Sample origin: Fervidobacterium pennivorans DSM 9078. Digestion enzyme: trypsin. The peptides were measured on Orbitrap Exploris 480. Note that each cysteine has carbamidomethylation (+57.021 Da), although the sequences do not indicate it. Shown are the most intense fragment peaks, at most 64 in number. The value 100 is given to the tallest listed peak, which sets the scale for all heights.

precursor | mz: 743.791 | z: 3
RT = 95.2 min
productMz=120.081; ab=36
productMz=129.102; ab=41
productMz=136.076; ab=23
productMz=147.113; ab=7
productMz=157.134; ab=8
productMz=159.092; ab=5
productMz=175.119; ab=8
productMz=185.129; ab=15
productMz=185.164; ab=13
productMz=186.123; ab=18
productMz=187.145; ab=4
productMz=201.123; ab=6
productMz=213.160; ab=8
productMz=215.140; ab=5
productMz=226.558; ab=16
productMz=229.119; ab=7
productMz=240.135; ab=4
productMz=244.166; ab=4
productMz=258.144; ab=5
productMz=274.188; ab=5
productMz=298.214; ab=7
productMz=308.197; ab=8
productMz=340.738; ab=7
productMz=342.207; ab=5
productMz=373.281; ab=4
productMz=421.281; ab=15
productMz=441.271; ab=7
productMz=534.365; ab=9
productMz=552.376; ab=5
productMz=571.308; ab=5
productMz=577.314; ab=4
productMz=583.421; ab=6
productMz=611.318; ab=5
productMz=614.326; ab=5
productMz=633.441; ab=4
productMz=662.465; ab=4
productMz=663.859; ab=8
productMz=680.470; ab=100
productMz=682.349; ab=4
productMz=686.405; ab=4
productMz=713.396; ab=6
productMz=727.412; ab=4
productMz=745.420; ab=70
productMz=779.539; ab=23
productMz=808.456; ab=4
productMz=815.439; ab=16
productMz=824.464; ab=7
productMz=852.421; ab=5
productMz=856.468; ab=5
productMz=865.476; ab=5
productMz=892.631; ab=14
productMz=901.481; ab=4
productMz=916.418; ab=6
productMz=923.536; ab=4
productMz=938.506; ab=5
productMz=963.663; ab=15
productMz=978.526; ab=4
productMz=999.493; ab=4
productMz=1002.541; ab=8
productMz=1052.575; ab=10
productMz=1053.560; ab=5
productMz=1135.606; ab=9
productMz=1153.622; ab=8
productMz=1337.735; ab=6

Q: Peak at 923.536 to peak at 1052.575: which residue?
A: Difference 129.039, in line with glutamate (E) (residue mass 129.043).

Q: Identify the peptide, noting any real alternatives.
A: GKPTVINNVETLALVPPIILK
Reliability: 0.99

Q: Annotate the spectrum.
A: 147.113 = y1 +K, 373.281 = y3 +IL, 187.145 = y3 2+, 583.421 = y5 +PI, 680.470 = y6 +P, 340.738 = y6 2+, 779.539 = y7 +V, 892.631 = y8 +L, 963.663 = y9 +A, 186.123 = b2 +GK, 824.464 = b8, 923.536 = b9 +V, 1052.575 = b10 +E, 1153.622 = b11 +T, 577.314 = b11 2+, 1337.735 = b13 +LA, 129.102 = y1-H2O, 1135.606 = b11-H2O, 298.214 = internal-LAL, 308.197 = internal-PPI, 421.281 = internal-PPII, 534.365 = internal-PPIIL

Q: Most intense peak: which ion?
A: Assignment for m/z 680.470: y6, i.e. the last 6 residues (PPIILK), charge 1+.

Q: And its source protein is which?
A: NADH:ubiquinone oxidoreductase, NADH-binding (51 kD) subunit (Ferpe_1118, H9UCH6), residues 317 to 337.

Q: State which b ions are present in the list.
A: b2, b8, b9, b10, b11 and b13.

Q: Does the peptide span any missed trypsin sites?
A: No site was missed.